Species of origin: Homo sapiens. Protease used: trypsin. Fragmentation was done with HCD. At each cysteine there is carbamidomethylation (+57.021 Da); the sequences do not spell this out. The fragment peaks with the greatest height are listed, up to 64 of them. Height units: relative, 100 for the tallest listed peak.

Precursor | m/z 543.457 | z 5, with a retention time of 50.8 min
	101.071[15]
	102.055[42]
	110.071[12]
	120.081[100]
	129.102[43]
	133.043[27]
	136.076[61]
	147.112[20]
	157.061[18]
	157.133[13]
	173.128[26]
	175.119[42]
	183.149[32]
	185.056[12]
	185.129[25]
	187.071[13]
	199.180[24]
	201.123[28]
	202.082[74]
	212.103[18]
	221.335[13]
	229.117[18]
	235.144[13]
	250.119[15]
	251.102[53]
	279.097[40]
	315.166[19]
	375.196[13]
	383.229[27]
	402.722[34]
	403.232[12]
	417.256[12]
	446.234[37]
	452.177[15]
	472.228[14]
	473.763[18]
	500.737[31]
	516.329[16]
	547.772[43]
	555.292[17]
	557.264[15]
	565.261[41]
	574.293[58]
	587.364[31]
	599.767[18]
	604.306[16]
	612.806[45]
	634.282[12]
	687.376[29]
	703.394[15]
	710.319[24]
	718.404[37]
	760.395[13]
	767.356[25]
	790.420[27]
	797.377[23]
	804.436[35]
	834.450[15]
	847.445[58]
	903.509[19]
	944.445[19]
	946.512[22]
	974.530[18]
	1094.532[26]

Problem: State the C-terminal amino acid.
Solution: That is arginine (R).

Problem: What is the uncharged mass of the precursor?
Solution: Evaluating 5 × (m/z − 1.00728) gives 2712.249 Da.

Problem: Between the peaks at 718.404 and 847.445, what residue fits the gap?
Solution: The observed gap, 129.041, agrees with the residue mass of glutamate (E), 129.043.

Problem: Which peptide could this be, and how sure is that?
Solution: KLRGDDEEGECSIDYVEMAVNKR
Confidence: firm, 99%

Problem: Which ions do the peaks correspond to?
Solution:
102.055 → immonium E
133.043 → immonium C(cam)
136.076 → immonium Y
175.119 → y1+
417.256 → y3+
472.228 → b8++
473.763 → y8++
500.737 → b9++
516.329 → y4+
555.292 → y9++
565.261 → b10++
587.364 → y5+
612.806 → y10++
718.404 → y6+
797.377 → b7-NH3+
847.445 → y7+
946.512 → y8+

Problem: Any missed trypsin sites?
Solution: 3 missed, following K1, R3 and K22.

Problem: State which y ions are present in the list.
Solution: y1, y3, y4, y5, y6, y7, y8, y9 and y10.